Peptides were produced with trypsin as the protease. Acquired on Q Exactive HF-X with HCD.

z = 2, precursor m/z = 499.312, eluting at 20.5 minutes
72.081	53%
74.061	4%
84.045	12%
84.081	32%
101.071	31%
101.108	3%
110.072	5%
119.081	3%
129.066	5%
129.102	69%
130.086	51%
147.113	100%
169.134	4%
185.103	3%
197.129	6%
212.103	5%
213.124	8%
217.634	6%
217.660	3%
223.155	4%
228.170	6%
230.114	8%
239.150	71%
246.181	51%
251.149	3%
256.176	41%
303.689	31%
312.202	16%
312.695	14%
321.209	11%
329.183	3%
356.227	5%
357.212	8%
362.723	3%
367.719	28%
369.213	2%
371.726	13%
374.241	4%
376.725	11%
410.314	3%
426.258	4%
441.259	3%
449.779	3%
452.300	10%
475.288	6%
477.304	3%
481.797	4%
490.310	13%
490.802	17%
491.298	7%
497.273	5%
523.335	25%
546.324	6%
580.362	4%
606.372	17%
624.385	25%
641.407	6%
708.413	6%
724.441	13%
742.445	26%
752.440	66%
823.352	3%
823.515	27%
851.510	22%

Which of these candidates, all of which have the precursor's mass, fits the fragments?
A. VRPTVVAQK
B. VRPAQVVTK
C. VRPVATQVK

The answer is VRPVATQVK, option C.

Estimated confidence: very strong
Fragment ions: [(147.113, "y1"), (246.181, "y2"), (374.241, "y3"), (475.288, "y4"), (546.324, "y5"), (742.445, "y7"), (371.726, "y7^2"), (449.779, "y8^2"), (256.176, "b2"), (452.300, "b4"), (523.335, "b5"), (624.385, "b6"), (312.695, "b6^2"), (752.440, "b7"), (376.725, "b7^2"), (851.510, "b8"), (426.258, "b8^2"), (129.102, "y1-H2O"), (130.086, "y1-NH3"), (228.170, "y2-H2O"), (356.227, "y3-H2O"), (357.212, "y3-NH3"), (724.441, "y7-H2O"), (362.723, "y7-H2O^2"), (441.259, "y8-NH3^2"), (239.150, "b2-NH3"), (606.372, "b6-H2O"), (303.689, "b6-H2O^2"), (367.719, "b7-H2O^2"), (823.515, "a8"), (490.310, "prec-H2O^2"), (490.802, "prec-NH3^2"), (169.134, "internal-PV-CO"), (197.129, "internal-PV"), (212.103, "internal-TQ-H2O"), (230.114, "internal-TQ"), (329.183, "internal-TQV"), (369.213, "internal-PVAT"), (497.273, "internal-PVATQ"), (72.081, "immonium V"), (74.061, "immonium T"), (84.045, "immonium Q-NH3"), (84.081, "immonium K-NH3"), (101.071, "immonium Q"), (101.108, "immonium K")]